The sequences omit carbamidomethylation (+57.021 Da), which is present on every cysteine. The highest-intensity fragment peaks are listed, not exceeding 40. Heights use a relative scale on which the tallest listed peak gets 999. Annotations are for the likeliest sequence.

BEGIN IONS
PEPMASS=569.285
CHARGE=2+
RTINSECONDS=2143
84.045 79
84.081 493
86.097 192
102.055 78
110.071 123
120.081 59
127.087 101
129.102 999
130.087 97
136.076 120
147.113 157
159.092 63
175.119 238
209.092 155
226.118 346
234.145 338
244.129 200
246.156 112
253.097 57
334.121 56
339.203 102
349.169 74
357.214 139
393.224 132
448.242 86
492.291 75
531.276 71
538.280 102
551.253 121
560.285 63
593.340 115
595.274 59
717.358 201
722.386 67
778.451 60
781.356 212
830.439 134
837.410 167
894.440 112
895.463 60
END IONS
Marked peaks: 84.081 (Imm-K-NH3) | 86.097 (Imm-L/I) | 129.102 (y(1)-H2O) | 130.087 (y(1)-NH3) | 147.113 (y(1)) | 159.092 (Imm-W) | 226.118 (b(2)-H2O) | 234.145 (y(2)) | 244.129 (b(2)) | 339.203 (b(3)-H2O) | 349.169 (y(3)) | 357.214 (b(3)) | 448.242 (y(4)) | 531.276 (y(5)-CH4SO) | 560.285 (parent-H2O 2+) | 595.274 (y(5)) | 717.358 (y(6)-CH4SO) | 781.356 (y(6)) | 830.439 (y(7)-CH4SO) | 894.440 (y(7))
Possible peptides: {"DKIWM(ox)VDSK": "secure"}
Modified residues: oxidation on M5 | Chemical formula: C50H80N12O16S | Theoretical neutral mass: 1136.5536 Da | Bond coverage: 7 of 8 | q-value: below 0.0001 | Protein: Malic enzyme NAD-binding domain-containing protein (DPMN_050874, A0A9D4CIQ5) | Protein positions: 13-21 | Taxon: Dreissena polymorpha | Measured neutral mass: 1136.555 Da | Residues the ladder does not order: D1-K2

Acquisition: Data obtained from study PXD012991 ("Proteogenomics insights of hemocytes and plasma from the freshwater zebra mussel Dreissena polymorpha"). The specimen is from Dreissena polymorpha. Digestion enzyme: trypsin. Instrument = Q Exactive.